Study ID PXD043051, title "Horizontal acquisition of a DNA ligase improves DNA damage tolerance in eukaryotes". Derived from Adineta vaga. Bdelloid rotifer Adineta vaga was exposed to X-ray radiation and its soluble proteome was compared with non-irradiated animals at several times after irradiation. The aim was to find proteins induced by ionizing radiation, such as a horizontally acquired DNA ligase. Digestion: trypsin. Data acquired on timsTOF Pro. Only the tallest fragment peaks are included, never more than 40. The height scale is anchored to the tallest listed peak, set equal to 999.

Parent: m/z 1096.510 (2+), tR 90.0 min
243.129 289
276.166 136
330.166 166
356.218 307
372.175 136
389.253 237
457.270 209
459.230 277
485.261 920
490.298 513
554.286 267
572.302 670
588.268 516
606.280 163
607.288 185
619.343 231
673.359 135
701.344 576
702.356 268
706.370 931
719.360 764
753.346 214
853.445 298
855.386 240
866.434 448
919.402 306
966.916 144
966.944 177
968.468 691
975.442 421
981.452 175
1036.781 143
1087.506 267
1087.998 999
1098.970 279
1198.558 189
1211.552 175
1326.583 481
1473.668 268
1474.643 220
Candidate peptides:
1) IEIESFFDNEDFSETLTR 0.99
Molecular formula: C97H142N22O36
Bond coverage: 14 of 17
Fragment annotation:
243.129 → b_2
276.166 → y_2
330.166 → IES internal
356.218 → b_3
372.175 → EIE internal
389.253 → y_3
485.261 → b_4
490.298 → y_4
554.286 → b_5-H2O
572.302 → b_5
606.280 → y_10 2+
619.343 → y_5
701.344 → b_6-H2O
706.370 → y_6
719.360 → b_6
853.445 → y_7
866.434 → b_7
966.916 → y_16-NH3 2+
968.468 → y_8
975.442 → y_16 2+
981.452 → b_8
1087.506 → precursor-H2O 2+
1087.998 → precursor-NH3 2+
1211.552 → y_10
1326.583 → y_11
1473.668 → y_12